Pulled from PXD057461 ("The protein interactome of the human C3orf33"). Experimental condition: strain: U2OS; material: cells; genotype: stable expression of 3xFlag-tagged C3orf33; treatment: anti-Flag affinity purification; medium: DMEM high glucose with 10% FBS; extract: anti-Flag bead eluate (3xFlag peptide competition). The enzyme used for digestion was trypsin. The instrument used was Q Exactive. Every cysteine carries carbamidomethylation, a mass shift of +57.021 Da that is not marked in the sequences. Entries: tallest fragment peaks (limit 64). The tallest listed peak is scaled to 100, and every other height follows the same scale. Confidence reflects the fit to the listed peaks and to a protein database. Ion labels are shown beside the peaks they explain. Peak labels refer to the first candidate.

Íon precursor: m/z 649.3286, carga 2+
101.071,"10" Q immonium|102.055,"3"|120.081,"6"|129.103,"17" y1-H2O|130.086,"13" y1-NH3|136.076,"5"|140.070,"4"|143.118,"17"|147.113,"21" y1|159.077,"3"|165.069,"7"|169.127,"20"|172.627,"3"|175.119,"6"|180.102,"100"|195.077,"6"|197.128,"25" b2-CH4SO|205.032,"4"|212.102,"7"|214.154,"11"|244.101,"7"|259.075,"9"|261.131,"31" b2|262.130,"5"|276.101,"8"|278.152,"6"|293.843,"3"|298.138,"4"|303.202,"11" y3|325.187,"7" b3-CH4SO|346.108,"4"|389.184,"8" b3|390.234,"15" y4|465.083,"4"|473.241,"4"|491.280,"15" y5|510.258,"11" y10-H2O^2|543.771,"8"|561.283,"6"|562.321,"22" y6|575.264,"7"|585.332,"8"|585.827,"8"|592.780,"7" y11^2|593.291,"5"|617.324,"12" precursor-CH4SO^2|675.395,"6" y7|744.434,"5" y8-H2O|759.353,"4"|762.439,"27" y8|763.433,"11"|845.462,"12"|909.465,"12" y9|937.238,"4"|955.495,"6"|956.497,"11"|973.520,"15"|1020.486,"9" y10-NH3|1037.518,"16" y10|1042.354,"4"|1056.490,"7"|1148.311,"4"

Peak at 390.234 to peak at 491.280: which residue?
A difference of 101.046 is observed; it matches threonine (T), residue mass 101.048.

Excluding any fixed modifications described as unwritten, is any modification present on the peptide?
Yes, it is modified: oxidation on M2 and oxidation on M4.

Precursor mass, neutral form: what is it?
Using (m/z − 1.00728) × 2, the mass is 1296.643 Da.

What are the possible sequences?
1) LM(ox)QM(ox)SLATSGVK | 99%

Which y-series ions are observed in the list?
y1, y3, y4, y5, y6, y7, y8, y9, y10 and y11.

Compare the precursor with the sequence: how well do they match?
Expected m/z 649.3282; deviation +0.7 ppm.